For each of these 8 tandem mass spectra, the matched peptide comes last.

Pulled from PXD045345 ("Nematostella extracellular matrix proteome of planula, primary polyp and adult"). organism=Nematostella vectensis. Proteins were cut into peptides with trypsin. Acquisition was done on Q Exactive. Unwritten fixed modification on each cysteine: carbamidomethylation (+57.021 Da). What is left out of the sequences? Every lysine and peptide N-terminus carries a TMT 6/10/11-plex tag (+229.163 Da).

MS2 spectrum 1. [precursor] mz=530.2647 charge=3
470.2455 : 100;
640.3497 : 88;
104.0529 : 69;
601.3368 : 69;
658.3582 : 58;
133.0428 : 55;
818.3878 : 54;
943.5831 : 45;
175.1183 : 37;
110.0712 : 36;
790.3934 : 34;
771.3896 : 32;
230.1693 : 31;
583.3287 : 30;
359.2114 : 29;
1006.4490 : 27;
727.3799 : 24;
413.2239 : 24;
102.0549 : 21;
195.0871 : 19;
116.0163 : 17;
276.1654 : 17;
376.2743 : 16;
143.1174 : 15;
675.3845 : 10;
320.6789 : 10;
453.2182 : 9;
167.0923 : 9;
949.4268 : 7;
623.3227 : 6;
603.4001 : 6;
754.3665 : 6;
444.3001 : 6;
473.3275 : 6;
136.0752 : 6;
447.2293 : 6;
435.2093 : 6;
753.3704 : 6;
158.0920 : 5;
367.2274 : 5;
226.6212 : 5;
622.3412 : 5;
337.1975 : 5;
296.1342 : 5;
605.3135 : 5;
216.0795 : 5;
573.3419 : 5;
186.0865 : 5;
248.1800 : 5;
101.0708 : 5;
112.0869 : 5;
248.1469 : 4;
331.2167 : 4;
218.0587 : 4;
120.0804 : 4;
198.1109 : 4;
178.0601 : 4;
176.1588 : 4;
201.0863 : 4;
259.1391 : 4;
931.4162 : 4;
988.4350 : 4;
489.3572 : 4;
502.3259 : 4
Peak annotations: 175.1183 = y(1) | 276.1654 = y(2) | 413.2239 = y(3) | 470.2455 = y(4) | 583.3287 = y(5) | 640.3497 = y(6) | 320.6789 = y(6)^2 | 771.3896 = y(7) | 931.4162 = y(8) | 988.4350 = y(9) | 359.2114 = b(1) | 601.3368 = b(3) | 658.3582 = b(4) | 818.3878 = b(5) | 949.4268 = b(6) | 1006.4490 = b(7) | 158.0920 = y(1)-NH3 | 259.1391 = y(2)-NH3 | 198.1109 = y(3)-H2O^2 | 453.2182 = y(4)-NH3 | 226.6212 = y(4)-H2O^2 | 622.3412 = y(6)-H2O | 623.3227 = y(6)-NH3 | 754.3665 = y(7)-NH3 | 331.2167 = a(1) | 444.3001 = a(2) | 573.3419 = a(3) | 790.3934 = a(5) | 167.0923 = internal GH-CO | 195.0871 = internal GH | 218.0587 = internal GC | 296.1342 = internal GHT | 102.0549 = imm. E | 104.0529 = imm. M | 110.0712 = imm. H | 112.0869 = imm. R-NH3 | 133.0428 = imm. C(cam) | 230.1693 = tag ion
Interpretation: ELEGCMGIGHTR - secure
PTMs: only the fixed ones
Calculated mass: 1587.7700 Da

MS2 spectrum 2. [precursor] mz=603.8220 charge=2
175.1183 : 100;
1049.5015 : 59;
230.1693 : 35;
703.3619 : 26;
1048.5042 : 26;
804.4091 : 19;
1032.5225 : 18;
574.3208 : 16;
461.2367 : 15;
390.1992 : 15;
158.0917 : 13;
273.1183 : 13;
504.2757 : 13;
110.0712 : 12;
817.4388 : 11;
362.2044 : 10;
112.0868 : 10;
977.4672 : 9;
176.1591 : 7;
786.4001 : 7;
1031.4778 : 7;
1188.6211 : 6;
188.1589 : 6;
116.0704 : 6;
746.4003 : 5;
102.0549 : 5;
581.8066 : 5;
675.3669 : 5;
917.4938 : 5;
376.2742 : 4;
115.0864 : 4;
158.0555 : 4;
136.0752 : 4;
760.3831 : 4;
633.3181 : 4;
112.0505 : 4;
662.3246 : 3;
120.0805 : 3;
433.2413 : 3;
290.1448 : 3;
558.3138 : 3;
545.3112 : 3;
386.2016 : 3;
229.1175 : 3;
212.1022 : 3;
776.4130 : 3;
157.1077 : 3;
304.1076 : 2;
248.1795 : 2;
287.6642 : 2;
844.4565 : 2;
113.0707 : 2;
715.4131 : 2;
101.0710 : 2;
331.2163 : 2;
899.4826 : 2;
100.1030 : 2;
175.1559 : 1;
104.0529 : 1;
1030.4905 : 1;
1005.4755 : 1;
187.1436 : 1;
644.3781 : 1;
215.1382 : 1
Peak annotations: 175.1183 = y(1) | 290.1448 = y(2) | 504.2757 = y(4) | 633.3181 = y(5) | 746.4003 = y(6) | 817.4388 = y(7) | 390.1992 = b(1) | 461.2367 = b(2) | 574.3208 = b(3) | 703.3619 = b(4) | 804.4091 = b(5) | 917.4938 = b(6) | 1032.5225 = b(7) | 157.1077 = y(1)-H2O | 158.0917 = y(1)-NH3 | 273.1183 = y(2)-NH3 | 386.2016 = y(3)-NH3 | 786.4001 = b(5)-H2O | 899.4826 = b(6)-H2O | 362.2044 = a(1) | 433.2413 = a(2) | 675.3669 = a(4) | 776.4130 = a(5) | 187.1436 = internal TL-CO | 215.1382 = internal TL | 229.1175 = internal LD | 102.0549 = imm. E | 112.0868 = imm. R-NH3 | 230.1693 = tag ion
Interpretation: CALETLDR - secure
PTMs: only the fixed ones
Calculated mass: 1205.6277 Da

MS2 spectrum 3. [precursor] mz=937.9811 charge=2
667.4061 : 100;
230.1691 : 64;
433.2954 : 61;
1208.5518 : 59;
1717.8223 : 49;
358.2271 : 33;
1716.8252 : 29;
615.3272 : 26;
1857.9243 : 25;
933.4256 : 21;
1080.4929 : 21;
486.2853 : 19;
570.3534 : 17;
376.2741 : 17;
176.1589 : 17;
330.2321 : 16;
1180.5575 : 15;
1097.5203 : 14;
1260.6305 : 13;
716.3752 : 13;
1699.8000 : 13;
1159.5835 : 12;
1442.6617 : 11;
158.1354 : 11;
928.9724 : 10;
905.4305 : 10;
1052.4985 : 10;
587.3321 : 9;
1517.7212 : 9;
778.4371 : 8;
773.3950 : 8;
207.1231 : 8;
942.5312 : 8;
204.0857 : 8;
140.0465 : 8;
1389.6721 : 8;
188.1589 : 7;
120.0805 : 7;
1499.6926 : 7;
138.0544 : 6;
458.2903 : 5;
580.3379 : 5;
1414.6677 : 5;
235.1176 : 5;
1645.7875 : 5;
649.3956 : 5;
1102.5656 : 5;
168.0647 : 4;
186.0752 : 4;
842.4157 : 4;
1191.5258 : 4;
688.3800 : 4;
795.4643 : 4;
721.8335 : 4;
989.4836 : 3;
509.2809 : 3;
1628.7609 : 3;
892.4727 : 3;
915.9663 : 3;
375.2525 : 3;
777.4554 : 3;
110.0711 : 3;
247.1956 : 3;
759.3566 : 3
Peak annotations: 376.2741 = y(1) | 433.2954 = y(2) | 570.3534 = y(3) | 667.4061 = y(4) | 795.4643 = y(5) | 942.5312 = y(6) | 1102.5656 = y(7) | 1159.5835 = y(8) | 1260.6305 = y(9) | 1389.6721 = y(10) | 1517.7212 = y(11) | 358.2271 = b(1) | 486.2853 = b(2) | 615.3272 = b(3) | 716.3752 = b(4) | 773.3950 = b(5) | 933.4256 = b(6) | 1080.4929 = b(7) | 1208.5518 = b(8) | 1442.6617 = b(10) | 721.8335 = b(10)^2 | 1499.6926 = b(11) | 649.3956 = y(4)-H2O | 778.4371 = y(5)-NH3 | 1191.5258 = b(8)-NH3 | 330.2321 = a(1) | 458.2903 = a(2) | 587.3321 = a(3) | 688.3800 = a(4) | 905.4305 = a(6) | 1052.4985 = a(7) | 1180.5575 = a(8) | 1414.6677 = a(10) | 928.9724 = prec-H2O^2 | 207.1231 = internal PH-CO | 235.1176 = internal PH | 110.0711 = imm. H | 120.0805 = imm. F | 230.1691 = tag ion
Interpretation: QQETGCFQPHGK - secure
PTMs: only the fixed ones
Calculated mass: 1873.9511 Da

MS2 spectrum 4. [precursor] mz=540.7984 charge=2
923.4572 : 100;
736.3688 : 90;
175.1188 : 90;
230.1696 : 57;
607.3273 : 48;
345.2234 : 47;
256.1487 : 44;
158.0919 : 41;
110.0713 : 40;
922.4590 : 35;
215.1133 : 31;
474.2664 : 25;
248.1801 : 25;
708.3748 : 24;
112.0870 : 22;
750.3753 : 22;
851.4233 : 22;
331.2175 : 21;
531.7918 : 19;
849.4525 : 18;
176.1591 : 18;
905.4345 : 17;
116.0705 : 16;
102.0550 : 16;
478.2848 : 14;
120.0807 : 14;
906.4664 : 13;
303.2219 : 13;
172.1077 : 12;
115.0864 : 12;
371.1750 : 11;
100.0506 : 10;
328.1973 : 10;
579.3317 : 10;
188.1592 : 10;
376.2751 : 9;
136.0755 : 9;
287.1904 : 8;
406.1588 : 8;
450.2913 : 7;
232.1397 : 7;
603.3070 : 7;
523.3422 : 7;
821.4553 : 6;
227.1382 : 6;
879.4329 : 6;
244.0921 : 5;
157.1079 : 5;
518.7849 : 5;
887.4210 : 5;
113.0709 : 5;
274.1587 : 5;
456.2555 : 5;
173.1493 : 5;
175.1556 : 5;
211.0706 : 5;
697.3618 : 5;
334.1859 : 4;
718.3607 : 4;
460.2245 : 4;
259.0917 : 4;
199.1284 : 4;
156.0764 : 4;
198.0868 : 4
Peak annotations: 175.1188 = y(1) | 232.1397 = y(2) | 345.2234 = y(3) | 474.2664 = y(4) | 603.3070 = y(5) | 750.3753 = y(6) | 331.2175 = b(1) | 478.2848 = b(2) | 607.3273 = b(3) | 736.3688 = b(4) | 849.4525 = b(5) | 906.4664 = b(6) | 157.1079 = y(1)-H2O | 158.0919 = y(1)-NH3 | 215.1133 = y(2)-NH3 | 328.1973 = y(3)-NH3 | 456.2555 = y(4)-H2O | 718.3607 = b(4)-H2O | 303.2219 = a(1) | 450.2913 = a(2) | 579.3317 = a(3) | 708.3748 = a(4) | 821.4553 = a(5) | 531.7918 = prec-H2O^2 | 259.0917 = internal EE | 406.1588 = internal FEE | 102.0550 = imm. E | 112.0870 = imm. R-NH3 | 120.0807 = imm. F | 230.1696 = tag ion
Interpretation: TFEELGR - secure
PTMs: only the fixed ones
Calculated mass: 1079.5814 Da

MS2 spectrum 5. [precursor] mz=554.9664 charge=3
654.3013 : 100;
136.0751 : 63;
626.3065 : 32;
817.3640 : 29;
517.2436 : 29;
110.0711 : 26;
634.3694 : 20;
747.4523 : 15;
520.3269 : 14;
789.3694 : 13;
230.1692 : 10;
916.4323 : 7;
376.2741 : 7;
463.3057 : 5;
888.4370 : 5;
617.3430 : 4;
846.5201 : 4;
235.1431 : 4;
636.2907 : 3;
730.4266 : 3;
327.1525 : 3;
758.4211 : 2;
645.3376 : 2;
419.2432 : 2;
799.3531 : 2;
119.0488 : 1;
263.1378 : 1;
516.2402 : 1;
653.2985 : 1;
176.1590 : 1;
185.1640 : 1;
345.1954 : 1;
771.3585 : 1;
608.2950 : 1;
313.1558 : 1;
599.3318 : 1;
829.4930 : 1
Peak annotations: 376.2741 = y(1) | 463.3057 = y(2) | 520.3269 = y(3) | 634.3694 = y(4) | 747.4523 = y(5) | 846.5201 = y(6) | 345.1954 = b(1) | 517.2436 = b(3) | 654.3013 = b(4) | 817.3640 = b(5) | 916.4323 = b(6) | 617.3430 = y(4)-NH3 | 730.4266 = y(5)-NH3 | 829.4930 = y(6)-NH3 | 636.2907 = b(4)-H2O | 799.3531 = b(5)-H2O | 626.3065 = a(4) | 789.3694 = a(5) | 888.4370 = a(6) | 235.1431 = internal YV-CO | 263.1378 = internal YV | 110.0711 = imm. H | 136.0751 = imm. Y | 230.1692 = tag ion
Interpretation: DGDHYVLNGSK - secure
PTMs: only the fixed ones
Calculated mass: 1661.8779 Da

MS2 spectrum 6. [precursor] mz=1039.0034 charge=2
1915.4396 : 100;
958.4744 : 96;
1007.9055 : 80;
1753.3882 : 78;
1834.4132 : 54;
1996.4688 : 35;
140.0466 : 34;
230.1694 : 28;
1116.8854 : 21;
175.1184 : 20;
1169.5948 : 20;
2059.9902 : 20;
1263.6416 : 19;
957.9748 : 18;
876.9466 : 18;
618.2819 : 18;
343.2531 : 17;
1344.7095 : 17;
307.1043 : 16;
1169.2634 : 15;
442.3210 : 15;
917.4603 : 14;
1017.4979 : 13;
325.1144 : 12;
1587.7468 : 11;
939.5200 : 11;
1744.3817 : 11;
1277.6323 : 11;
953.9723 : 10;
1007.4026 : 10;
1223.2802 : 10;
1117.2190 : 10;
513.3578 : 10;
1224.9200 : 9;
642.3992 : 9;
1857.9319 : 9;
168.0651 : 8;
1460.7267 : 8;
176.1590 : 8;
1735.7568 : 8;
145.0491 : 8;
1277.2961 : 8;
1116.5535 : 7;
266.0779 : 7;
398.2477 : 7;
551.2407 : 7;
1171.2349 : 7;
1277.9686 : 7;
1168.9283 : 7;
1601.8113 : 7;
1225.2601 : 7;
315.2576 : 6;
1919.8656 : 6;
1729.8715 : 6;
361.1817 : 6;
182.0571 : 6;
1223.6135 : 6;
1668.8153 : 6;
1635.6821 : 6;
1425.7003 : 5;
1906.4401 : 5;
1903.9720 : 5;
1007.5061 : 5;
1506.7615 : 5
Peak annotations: 175.1184 = y(1) | 361.1817 = y(3) | 618.2819 = y(5) | 1635.6821 = y(15) | 343.2531 = b(1) | 442.3210 = b(2) | 513.3578 = b(3) | 642.3992 = b(4) | 1344.7095 = b(11) | 315.2576 = a(1) | 230.1694 = tag ion
Interpretation: LVAESMATNTPDQEGER - probable
PTMs: only the fixed ones
Calculated mass: 2075.9996 Da

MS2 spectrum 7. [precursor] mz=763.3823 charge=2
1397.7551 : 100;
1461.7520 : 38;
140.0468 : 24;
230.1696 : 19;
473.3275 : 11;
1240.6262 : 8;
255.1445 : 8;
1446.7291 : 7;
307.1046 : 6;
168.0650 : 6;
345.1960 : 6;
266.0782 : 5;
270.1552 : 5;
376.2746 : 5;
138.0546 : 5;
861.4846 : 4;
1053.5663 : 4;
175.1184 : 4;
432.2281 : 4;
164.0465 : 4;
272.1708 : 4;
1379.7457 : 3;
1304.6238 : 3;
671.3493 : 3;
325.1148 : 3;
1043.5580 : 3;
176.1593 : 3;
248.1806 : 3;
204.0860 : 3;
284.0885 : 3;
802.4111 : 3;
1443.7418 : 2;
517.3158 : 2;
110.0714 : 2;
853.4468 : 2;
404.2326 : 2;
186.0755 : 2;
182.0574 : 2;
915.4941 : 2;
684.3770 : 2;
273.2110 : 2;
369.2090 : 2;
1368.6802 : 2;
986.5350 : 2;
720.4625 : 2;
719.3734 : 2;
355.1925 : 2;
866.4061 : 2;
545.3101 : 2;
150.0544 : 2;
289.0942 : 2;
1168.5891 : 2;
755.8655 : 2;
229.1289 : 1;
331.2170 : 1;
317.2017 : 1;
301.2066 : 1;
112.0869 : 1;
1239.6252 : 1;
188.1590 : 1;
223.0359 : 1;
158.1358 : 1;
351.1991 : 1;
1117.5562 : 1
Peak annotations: 175.1184 = y(1) | 272.1708 = y(2) | 345.1960 = b(1) | 432.2281 = b(2) | 545.3101 = b(3) | 719.3734 = b(5) | 866.4061 = b(6) | 255.1445 = y(2)-NH3 | 1117.5562 = y(11)-CH4SO | 802.4111 = b(6)-CH4SO | 915.4941 = b(7)-CH4SO | 986.5350 = b(8)-CH4SO | 1043.5580 = b(9)-CH4SO | 317.2017 = a(1) | 404.2326 = a(2) | 517.3158 = a(3) | 112.0869 = imm. R-NH3 | 230.1696 = tag ion
Interpretation: DSLSSM[+15.9949]IAGM[+15.9949]PR - probable
PTMs: oxidation on M6 and oxidation on M10
Calculated mass: 1524.7479 Da

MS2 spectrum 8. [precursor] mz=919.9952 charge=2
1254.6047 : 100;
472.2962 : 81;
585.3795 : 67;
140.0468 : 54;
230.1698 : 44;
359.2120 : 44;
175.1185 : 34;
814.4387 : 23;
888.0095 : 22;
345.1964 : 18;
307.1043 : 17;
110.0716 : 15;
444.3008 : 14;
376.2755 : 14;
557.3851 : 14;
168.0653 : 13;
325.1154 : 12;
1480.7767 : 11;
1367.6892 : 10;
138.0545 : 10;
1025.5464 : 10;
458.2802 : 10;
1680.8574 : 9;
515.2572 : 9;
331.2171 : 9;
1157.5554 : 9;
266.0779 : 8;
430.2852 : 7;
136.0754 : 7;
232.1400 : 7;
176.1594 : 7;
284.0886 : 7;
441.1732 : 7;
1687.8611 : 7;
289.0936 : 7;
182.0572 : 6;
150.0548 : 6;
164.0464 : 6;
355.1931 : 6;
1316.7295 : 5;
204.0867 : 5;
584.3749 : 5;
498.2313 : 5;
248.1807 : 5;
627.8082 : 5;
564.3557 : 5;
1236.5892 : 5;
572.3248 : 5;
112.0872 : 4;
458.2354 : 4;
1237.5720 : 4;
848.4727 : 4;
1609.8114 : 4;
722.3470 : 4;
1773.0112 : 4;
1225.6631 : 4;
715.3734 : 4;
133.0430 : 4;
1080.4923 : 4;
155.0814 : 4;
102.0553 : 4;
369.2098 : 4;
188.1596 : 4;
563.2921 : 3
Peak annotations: 175.1185 = y(1) | 458.2354 = y(4) | 515.2572 = y(5) | 715.3734 = y(7) | 814.4387 = y(8) | 1157.5554 = y(12) | 1254.6047 = y(13) | 627.8082 = y(13)^2 | 1367.6892 = y(14) | 1480.7767 = y(15) | 359.2120 = b(1) | 472.2962 = b(2) | 585.3795 = b(3) | 1025.5464 = b(8) | 1225.6631 = b(10) | 498.2313 = y(5)-NH3 | 1236.5892 = y(13)-H2O | 1237.5720 = y(13)-NH3 | 331.2171 = a(1) | 444.3008 = a(2) | 557.3851 = a(3) | 155.0814 = internal PG | 441.1732 = internal PGGND | 102.0553 = imm. E | 112.0872 = imm. R-NH3 | 230.1698 = tag ion
Interpretation: ELIPGGNDVTVGPADR - secure
PTMs: only the fixed ones
Calculated mass: 1837.9737 Da